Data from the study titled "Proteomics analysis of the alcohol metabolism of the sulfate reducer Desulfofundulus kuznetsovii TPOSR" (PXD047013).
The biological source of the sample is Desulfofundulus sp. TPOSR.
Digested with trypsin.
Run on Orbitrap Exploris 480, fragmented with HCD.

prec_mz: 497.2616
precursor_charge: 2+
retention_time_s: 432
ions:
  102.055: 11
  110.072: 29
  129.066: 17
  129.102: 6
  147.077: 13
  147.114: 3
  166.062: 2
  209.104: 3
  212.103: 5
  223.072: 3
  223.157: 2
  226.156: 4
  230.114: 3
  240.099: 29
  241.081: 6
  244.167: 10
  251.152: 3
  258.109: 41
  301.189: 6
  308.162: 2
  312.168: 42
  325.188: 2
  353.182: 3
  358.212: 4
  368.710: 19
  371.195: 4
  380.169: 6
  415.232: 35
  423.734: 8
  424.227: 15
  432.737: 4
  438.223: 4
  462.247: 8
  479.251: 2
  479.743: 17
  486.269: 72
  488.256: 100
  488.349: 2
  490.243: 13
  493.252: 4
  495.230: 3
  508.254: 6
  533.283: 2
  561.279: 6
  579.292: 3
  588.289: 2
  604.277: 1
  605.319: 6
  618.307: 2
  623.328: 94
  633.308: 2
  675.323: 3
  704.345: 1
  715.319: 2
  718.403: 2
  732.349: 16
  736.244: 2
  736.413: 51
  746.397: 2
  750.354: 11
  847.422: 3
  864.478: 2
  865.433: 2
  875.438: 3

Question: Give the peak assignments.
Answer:
| m/z | ion |
|---|---|
| 147.114 | y1 +K |
| 244.167 | y2 +P |
| 301.189 | y3 +G |
| 358.212 | y4 +G |
| 415.232 | y5 +G |
| 486.269 | y6 +A |
| 623.328 | y7 +H |
| 312.168 | y7 2+ |
| 736.413 | y8 +I |
| 368.710 | y8 2+ |
| 864.478 | y9 +Q |
| 432.737 | y9 2+ |
| 258.109 | b2 +EQ |
| 371.195 | b3 +I |
| 508.254 | b4 +H |
| 579.292 | b5 +A |
| 750.354 | b8 +GGG |
| 129.102 | y1-H2O |
| 226.156 | y2-H2O |
| 424.227 | y9-NH3 2+ |
| 240.099 | b2-H2O |
| 241.081 | b2-NH3 |
| 353.182 | b3-H2O |
| 490.243 | b4-H2O |
| 561.279 | b5-H2O |
| 618.307 | b6-H2O |
| 675.323 | b7-H2O |
| 732.349 | b8-H2O |
| 102.055 | a1 |
| 230.114 | a2 |
| 488.256 | prec-H2O 2+ |
| 129.066 | internal AG |
| 209.104 | internal HA |
| 212.103 | internal GGP |
| 223.157 | internal IH-CO |
| 251.152 | internal IH |
| 110.072 | immonium H |

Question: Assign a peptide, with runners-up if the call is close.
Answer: {"EQIHAGGGPK": "99%"}

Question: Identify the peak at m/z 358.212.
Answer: m/z: 358.212 | Ion: y4 | Description: the last 4 residues (GGPK), charge 1+

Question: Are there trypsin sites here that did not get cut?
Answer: None were missed.

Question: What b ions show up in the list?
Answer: b2, b3, b4, b5 and b8.

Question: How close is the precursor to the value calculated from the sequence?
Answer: m/z calculated: 497.2592. Resulting error: +4.7 ppm.